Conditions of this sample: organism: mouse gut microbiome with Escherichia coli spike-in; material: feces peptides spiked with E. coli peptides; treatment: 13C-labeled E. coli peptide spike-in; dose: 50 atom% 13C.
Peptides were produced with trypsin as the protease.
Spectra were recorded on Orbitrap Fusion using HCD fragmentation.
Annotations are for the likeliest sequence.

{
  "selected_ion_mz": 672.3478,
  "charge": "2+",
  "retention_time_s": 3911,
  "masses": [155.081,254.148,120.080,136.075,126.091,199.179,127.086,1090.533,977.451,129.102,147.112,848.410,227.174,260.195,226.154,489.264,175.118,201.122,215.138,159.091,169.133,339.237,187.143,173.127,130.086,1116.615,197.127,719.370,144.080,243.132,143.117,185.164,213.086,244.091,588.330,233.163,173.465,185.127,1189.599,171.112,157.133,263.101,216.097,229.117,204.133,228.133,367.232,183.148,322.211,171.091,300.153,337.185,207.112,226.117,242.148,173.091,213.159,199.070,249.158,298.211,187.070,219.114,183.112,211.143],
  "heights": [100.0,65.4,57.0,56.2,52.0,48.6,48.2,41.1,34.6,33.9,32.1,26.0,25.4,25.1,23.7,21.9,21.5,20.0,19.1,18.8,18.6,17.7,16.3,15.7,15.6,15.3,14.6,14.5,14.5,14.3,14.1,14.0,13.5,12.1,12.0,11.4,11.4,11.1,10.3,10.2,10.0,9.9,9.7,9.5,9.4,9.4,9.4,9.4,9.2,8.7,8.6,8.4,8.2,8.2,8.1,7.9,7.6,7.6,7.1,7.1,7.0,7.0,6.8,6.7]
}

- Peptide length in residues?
  Residue count: 12.

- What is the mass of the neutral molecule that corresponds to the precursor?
  Take the m/z, subtract 1.00728, multiply what remains by 2, and you get 1342.681 Da.

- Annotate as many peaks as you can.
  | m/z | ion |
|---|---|
| 147.112 | y1 |
| 260.195 | y2 |
| 489.264 | y4 |
| 588.330 | y5 |
| 719.370 | y6 |
| 848.410 | y7 |
| 977.451 | y8 |
| 1090.533 | y9 |
| 1189.599 | y10 |
| 155.081 | b2 |
| 254.148 | b3 |
| 367.232 | b4 |
| 129.102 | y1-H2O |
| 130.086 | y1-NH3 |
| 127.086 | a2 |
| 226.154 | a3 |
| 339.237 | a4 |

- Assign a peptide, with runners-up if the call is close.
  GPVLEEMVNDLK - confident

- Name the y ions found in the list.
  y1, y2, y4, y5, y6, y7, y8, y9 and y10.